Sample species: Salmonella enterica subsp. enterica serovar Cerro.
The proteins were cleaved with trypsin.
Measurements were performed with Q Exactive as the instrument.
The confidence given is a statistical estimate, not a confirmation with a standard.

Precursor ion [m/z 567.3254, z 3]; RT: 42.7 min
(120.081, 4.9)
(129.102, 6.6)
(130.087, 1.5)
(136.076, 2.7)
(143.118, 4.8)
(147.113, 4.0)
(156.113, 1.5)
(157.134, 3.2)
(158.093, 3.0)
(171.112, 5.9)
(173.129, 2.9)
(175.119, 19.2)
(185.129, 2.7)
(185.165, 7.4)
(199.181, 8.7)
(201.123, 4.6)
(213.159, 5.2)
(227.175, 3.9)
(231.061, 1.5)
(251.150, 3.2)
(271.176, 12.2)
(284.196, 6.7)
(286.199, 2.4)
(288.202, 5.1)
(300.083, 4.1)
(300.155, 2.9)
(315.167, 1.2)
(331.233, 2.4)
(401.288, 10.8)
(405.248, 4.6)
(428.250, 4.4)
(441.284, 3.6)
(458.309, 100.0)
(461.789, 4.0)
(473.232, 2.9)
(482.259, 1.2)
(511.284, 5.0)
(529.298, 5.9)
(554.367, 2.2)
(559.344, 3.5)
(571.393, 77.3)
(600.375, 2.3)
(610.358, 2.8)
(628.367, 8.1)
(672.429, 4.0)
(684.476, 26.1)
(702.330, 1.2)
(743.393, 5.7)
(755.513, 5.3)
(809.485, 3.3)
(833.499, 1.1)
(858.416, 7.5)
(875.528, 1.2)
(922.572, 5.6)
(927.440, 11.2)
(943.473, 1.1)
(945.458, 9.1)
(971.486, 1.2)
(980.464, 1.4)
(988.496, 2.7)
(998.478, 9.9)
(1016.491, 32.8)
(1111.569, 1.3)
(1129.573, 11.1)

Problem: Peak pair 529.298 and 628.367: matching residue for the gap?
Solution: A residue mass of 99.068, that of valine (V), matches the observed gap of 99.069.

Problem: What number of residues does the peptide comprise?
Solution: It contains 16 residues.

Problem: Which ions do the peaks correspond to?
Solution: {"y1": 175.119, "y2": 288.202, "y3": 401.288, "y4": 458.309, "y5": 571.393, "y5(2+)": 286.199, "y6": 684.476, "y7": 755.513, "b3": 315.167, "b4": 428.250, "b5": 529.298, "b6": 628.367, "b7": 743.393, "b8": 858.416, "b9": 945.458, "b9(2+)": 473.232, "b10": 1016.491, "b11": 1129.573, "y1-17": 158.093, "y2-17": 271.176, "y4-17": 441.284, "y5-17": 554.367, "b5-18": 511.284, "b6-18": 610.358, "b9-18": 927.440, "b10-18": 998.478, "b11-18": 1111.569, "a6": 600.375, "a10": 988.496, "IG-28 internal": 143.118, "AI-28 internal": 157.134, "IG internal": 171.112, "TV-28 internal": 173.129, "AI internal": 185.129, "II-28 internal": 199.181, "TV internal": 201.123, "II internal": 227.175, "DD internal": 231.061, "IIG internal": 284.196, "GEL internal": 300.155}

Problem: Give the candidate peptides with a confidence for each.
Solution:
1) KGELTVDDSAIIGIIR | secure

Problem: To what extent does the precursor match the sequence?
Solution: The calculated value is m/z 567.3245, and the resulting error is +1.6 ppm.

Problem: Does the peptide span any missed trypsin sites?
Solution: Uncut after K1; total 1.

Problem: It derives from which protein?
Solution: Lon protease (lon, A0A2T9Q8D3), residues 518 to 533; it is shared, with other genes numbering 1.

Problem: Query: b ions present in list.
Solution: b3, b4, b5, b6, b7, b8, b9, b10 and b11.